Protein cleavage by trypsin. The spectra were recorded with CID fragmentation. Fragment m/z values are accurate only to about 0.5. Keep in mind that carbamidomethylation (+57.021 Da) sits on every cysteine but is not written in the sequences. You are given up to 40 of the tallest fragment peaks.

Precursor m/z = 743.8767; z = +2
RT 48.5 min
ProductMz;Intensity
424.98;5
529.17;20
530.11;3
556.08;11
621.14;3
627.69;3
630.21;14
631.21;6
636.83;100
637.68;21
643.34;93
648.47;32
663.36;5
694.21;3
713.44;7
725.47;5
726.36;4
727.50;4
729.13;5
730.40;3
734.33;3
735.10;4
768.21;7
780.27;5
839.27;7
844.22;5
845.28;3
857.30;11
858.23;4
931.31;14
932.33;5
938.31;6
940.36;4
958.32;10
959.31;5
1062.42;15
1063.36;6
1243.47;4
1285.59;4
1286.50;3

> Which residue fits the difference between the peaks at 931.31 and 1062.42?
Delta = 131.11; match: methionine (M) (residue mass 131.04).

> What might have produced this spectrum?
VDPIMSDVTPTSPK, near certain

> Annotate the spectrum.
424.98 -> b4, 529.17 -> y5, 530.11 -> y5 M+1, 556.08 -> b5, 630.21 -> y6, 631.21 -> y6 M+1, 636.83 -> y12²⁺, 643.34 -> b6, 694.21 -> y13²⁺, 839.27 -> b8-H2O, 844.22 -> y8, 845.28 -> y8 M+1, 857.30 -> b8, 858.23 -> b8 M+1, 931.31 -> y9, 932.33 -> y9 M+1, 940.36 -> b9-H2O, 958.32 -> b9, 959.31 -> b9 M+1, 1062.42 -> y10, 1063.36 -> y10 M+1, 1243.47 -> b12

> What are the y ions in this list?
y5, y6, y8, y9, y10, y12 and y13.

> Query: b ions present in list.
b4, b5, b6, b8, b9 and b12.

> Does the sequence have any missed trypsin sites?
Missed sites: 0.